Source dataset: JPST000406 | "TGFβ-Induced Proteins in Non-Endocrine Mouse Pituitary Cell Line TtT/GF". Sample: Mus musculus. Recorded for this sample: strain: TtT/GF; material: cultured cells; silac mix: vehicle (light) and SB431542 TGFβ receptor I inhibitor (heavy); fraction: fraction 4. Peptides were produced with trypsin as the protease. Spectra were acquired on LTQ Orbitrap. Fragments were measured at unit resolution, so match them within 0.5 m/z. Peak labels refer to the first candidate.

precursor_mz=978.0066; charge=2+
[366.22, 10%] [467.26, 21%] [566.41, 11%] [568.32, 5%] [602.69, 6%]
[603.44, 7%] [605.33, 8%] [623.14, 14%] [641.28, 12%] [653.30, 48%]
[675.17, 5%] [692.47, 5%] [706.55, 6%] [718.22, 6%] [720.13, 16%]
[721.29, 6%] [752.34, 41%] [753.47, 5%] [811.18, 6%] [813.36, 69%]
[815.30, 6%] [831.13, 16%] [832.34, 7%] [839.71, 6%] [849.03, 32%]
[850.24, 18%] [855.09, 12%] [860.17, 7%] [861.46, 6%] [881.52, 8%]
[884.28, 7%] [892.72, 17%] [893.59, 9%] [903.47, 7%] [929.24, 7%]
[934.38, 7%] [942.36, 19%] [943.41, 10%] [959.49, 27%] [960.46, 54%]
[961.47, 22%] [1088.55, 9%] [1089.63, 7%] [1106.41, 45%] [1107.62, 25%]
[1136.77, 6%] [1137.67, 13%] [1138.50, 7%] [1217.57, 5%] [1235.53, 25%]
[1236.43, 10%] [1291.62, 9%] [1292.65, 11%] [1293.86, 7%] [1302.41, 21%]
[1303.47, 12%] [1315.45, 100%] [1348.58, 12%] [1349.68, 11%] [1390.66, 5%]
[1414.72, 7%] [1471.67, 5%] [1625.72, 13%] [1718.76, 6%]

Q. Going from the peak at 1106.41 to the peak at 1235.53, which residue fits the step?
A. Peak-to-peak difference 129.12; matches glutamate (E), residue mass 129.04.

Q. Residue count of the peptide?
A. 18 residues.

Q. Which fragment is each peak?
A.
mz,ion
366.22,y4
467.26,y5 +T
566.41,y6 +V
653.30,y7 +S
752.34,y8 +V
881.52,y9 +E
1106.41,y11 +QP
1235.53,y12 +E
1348.58,y13 +L
811.18,y15++ +C(cam)L
855.09,y16++ +S
720.13,b6
849.03,b7 +E
1302.41,b11
1088.55,y11-H2O
1217.57,y12-H2O
831.13,b7-H2O
959.49,b8-H2O
960.46,b8-NH3
1471.67,b13-NH3
721.29,b6 M+1
753.47,y8 M+1
961.47,b8-NH3 M+1
1089.63,y11-H2O M+1
1236.43,y12 M+1
1303.47,b11 M+1
1349.68,y13 M+1

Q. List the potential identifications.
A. FVSC(cam)LLEQPEVSVTGAGR(+6)
ID confidence: near certain

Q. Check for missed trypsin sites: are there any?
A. None.